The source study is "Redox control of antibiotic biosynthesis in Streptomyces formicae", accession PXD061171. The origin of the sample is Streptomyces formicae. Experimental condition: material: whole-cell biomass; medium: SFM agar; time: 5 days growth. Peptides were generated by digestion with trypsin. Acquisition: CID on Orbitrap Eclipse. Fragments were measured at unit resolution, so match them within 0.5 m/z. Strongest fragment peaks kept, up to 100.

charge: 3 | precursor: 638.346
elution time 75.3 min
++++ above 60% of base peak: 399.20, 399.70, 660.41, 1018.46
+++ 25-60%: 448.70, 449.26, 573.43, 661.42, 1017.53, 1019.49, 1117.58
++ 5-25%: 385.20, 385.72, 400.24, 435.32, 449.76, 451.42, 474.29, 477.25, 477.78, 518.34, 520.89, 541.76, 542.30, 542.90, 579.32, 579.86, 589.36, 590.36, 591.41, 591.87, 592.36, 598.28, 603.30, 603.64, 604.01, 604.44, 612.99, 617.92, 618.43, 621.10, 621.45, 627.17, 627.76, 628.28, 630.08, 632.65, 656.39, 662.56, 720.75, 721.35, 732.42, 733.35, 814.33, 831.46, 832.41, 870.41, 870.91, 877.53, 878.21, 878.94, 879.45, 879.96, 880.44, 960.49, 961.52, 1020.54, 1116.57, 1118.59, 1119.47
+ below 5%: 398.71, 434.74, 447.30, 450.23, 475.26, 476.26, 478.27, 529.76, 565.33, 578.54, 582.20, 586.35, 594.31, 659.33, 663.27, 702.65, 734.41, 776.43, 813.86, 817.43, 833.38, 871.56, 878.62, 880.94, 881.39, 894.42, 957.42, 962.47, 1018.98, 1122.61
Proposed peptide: [TMTpro]-AAAAAHVGEVEEWLR (almost certain)
PTMs: a TMTpro tag on the N-terminus | Calculated mass: 1912.0128 Da | Neutral mass: 1912.016 Da | Residues the ladder does not order: A1-A2, W13-R15
Fragment ions:
b6 2+ 399.20
b2 447.30
b7 2+ 448.70
y3 474.29
b8 2+ 477.25
b3 518.34
b9 2+ 541.76
y4-NH3 586.35
b4 589.36
y4 603.30
b5 660.41
y5 732.42
y6 831.46
y7 960.49
y8 1017.53
y9 1116.57